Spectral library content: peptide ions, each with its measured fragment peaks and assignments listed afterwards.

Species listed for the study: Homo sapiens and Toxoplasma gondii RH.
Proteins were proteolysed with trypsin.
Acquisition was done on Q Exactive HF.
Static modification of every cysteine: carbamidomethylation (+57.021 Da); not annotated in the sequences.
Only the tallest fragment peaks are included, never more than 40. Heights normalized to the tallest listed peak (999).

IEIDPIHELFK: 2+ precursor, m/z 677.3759
120.081 83 F immonium
129.103 76 y1-H2O
201.124 54
215.139 132 a2
243.134 164 b2
294.181 52 y2
380.192 48 internal-IHE
442.257 98 y7++
477.245 94 internal-PIHE
530.274 66
536.311 86 y4
590.332 192 internal-PIHEL
592.269 113
637.329 83
651.427 47
673.368 296 y5
705.359 193
708.367 138
730.344 57
737.393 92
764.428 59
818.446 72 b7
832.433 65
845.426 145
852.426 46
861.438 68
865.477 50 y7-H2O
883.507 999 y7
908.573 91
914.528 93
940.512 79
945.525 114
965.497 108
998.537 370 y8
1011.566 228
1023.591 180
1066.542 86
1111.610 302 y9
1124.633 356
1271.713 355
Confidence in the match: 99%